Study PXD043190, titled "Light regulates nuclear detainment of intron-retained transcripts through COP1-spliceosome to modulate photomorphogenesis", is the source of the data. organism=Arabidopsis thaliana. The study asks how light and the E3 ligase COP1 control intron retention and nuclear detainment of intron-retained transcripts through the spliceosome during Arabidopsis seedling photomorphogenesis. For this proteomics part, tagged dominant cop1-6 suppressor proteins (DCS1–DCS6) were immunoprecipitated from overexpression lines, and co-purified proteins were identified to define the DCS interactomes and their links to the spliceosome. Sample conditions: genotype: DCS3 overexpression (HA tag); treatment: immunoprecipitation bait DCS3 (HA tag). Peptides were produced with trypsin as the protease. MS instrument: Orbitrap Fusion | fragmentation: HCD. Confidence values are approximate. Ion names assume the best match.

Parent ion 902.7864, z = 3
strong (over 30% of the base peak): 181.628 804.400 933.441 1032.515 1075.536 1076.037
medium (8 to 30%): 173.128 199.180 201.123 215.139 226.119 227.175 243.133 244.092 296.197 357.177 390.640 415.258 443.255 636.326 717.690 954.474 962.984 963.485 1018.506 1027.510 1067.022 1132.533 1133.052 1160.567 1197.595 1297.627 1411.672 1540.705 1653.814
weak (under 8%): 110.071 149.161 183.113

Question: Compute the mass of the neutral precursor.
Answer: The neutral mass is 2705.337 Da, from (m/z − 1.00728) × 3.

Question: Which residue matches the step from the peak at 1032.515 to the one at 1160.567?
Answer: The spacing comes out at 128.052. That corresponds to glutamine (Q), residue mass 128.059.

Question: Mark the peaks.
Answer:
* 804.400 = y7
* 933.441 = y8
* 1032.515 = y9
* 1160.567 = y10
* 1297.627 = y11
* 1411.672 = y12
* 1540.705 = y13
* 1653.814 = y14
* 962.984 = y17^2
* 1075.536 = y19^2
* 201.123 = b2
* 443.255 = b4
* 954.474 = y17-NH3^2
* 1018.506 = y18-NH3^2
* 1067.022 = y19-NH3^2
* 183.113 = b2-H2O
* 296.197 = b3-H2O
* 1027.510 = b19-NH3^2
* 173.128 = a2
* 415.258 = a4
* 199.180 = LL-CO internal
* 215.139 = TL internal
* 226.119 = PQ internal
* 227.175 = LL internal
* 243.133 = IE internal
* 244.092 = EN internal
* 357.177 = IEN internal
* 110.071 = immonium H
* 963.485 = y17^2 isotope
* 1076.037 = y19^2 isotope

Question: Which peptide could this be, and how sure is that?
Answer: LSIENPQGTLLENHQVEPASTSWR (prob. 99%)